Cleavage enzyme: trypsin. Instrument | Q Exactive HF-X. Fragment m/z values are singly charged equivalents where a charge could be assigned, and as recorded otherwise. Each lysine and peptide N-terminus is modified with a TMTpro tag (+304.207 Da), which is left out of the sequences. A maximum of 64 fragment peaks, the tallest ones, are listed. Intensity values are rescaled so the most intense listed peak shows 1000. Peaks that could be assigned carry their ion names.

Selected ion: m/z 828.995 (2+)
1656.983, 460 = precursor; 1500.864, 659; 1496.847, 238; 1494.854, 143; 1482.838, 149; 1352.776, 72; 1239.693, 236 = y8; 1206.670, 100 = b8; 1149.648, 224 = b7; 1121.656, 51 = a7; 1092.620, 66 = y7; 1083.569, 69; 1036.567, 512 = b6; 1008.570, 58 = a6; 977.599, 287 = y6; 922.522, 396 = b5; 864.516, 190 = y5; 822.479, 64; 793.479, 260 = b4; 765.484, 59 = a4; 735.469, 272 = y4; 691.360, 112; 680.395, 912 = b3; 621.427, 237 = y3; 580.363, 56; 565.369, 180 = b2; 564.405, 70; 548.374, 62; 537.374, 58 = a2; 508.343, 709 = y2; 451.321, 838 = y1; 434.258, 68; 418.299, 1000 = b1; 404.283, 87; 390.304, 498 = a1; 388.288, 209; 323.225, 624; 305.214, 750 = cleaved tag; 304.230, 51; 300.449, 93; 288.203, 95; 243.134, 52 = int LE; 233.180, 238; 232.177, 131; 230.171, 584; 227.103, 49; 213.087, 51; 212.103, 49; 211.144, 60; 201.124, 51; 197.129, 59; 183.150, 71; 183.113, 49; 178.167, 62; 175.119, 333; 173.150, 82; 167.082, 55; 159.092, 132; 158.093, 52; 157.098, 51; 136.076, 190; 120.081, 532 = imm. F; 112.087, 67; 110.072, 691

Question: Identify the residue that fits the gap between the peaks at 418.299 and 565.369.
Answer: Difference 147.070, in line with phenylalanine (F) (residue mass 147.068).

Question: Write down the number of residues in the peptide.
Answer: The peptide has 9 residues.

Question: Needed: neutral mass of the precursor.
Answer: With 1.00728 as the proton mass, (m/z − 1.00728) × 2 = 1655.975 Da.

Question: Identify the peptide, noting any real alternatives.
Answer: IFDLENLGK, 0.99